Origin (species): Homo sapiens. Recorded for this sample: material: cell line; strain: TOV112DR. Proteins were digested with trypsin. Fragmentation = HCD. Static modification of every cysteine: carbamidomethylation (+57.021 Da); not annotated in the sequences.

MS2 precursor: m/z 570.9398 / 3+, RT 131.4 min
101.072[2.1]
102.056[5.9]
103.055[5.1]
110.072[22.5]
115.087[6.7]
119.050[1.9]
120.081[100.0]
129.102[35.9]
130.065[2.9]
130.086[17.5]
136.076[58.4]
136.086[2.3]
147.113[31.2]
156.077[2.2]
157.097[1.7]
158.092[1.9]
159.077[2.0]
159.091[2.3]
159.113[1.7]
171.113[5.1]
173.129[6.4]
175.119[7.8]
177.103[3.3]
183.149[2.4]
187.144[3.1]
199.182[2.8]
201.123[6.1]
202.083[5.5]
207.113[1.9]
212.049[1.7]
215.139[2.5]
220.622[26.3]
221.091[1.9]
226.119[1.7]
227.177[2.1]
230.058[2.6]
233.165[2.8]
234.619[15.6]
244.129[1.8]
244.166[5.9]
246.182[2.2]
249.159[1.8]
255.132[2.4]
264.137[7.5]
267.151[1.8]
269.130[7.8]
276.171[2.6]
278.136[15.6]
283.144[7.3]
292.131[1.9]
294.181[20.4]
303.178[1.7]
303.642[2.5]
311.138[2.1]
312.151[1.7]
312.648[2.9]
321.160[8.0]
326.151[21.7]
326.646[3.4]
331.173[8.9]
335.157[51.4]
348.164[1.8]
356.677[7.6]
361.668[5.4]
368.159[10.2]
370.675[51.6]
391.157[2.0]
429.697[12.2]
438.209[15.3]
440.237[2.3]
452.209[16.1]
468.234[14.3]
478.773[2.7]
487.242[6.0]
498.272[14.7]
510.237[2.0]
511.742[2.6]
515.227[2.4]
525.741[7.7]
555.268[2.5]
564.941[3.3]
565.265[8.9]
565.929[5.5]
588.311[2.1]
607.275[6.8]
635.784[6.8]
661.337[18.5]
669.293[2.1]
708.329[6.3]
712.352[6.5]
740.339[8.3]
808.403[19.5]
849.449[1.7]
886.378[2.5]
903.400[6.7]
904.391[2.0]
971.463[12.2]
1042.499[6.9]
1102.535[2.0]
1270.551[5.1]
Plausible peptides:
* RSSHSNAYFYGFFK (confident)
Chemical formula: C81H107N21O21
Error: +1.5 ppm
Backbone bonds with an ion: 11 of 13
Protein match: CAAX prenyl protease 1 homolog (ZMPSTE24, O75844)
Residues: 260-273
Observed mass: 1709.798 Da
Labelled peaks: 110.072 -> imm(H) | 120.081 -> imm(F) | 129.102 -> y1-H2O | 130.086 -> y1-NH3 | 136.076 -> imm(Y) | 147.113 -> y1 | 202.083 -> internal SN | 221.091 -> internal YG | 234.619 -> b4 2+ | 269.130 -> b5-H2O 2+ | 276.171 -> y2-H2O | 278.136 -> b5 2+ | 283.144 -> internal YF-CO | 294.181 -> y2 | 303.178 -> a3 | 311.138 -> internal YF | 326.151 -> b6-H2O 2+ | 326.646 -> b6-NH3 2+ | 331.173 -> b3 | 335.157 -> b6 2+ | 361.668 -> b7-H2O 2+ | 368.159 -> internal FYG | 370.675 -> b7 2+ | 440.237 -> a4 | 452.209 -> b8 2+ | 468.234 -> b4 | 498.272 -> y4 | 515.227 -> internal FYGF | 525.741 -> b9 2+ | 555.268 -> b5 | 564.941 -> prec-H2O 3+ | 565.265 -> prec-NH3 3+ | 607.275 -> b10 2+ | 635.784 -> b11 2+ | 661.337 -> y5 | 712.352 -> a7 | 740.339 -> b7 | 808.403 -> y6 | 886.378 -> b8-NH3 | 903.400 -> b8 | 971.463 -> y7 | 1042.499 -> y8 | 1270.551 -> b11